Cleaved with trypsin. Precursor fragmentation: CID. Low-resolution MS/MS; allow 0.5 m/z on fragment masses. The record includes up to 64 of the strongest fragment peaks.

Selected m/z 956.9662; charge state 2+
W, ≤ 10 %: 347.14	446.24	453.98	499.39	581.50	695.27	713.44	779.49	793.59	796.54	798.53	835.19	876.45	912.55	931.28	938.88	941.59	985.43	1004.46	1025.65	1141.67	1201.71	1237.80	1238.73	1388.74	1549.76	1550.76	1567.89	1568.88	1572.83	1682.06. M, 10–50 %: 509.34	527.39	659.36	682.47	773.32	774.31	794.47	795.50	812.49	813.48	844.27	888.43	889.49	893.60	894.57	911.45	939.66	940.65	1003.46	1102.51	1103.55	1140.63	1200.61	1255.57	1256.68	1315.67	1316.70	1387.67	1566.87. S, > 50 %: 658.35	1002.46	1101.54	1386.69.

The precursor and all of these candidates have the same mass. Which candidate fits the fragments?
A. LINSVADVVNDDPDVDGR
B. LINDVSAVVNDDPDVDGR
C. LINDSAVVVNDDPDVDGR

A
Counting the matched b and y ions gives 21 for A, 18 for B and 18 for C.

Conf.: 99%
Ions assigned:
  347.14 y3
  446.24 y4
  499.39 a5
  509.34 b5-H2O
  527.39 b5
  581.50 b6-NH3
  658.35 y6
  659.36 y6 13C
  695.27 b7-H2O
  713.44 b7
  773.32 y7
  774.31 y7 13C
  794.47 b8-H2O
  795.50 b8-NH3
  796.54 b8-NH3 13C
  812.49 b8
  813.48 b8 13C
  844.27 y16^2+
  888.43 y8
  889.49 y8 13C
  893.60 b9-H2O
  911.45 b9
  912.55 b9 13C
  985.43 y9-NH3
  1002.46 y9
  1003.46 y9 13C
  1025.65 b10
  1101.54 y10
  1102.51 y10 13C
  1140.63 b11
  1141.67 b11 13C
  1200.61 y11
  1201.71 y11 13C
  1255.57 b12
  1256.68 b12 13C
  1315.67 y12
  1316.70 y12 13C
  1386.69 y13
  1387.67 y13 13C
  1549.76 b15-NH3
  1550.76 b15-NH3 13C
  1566.87 b15
  1567.89 b15 13C
  1572.83 y15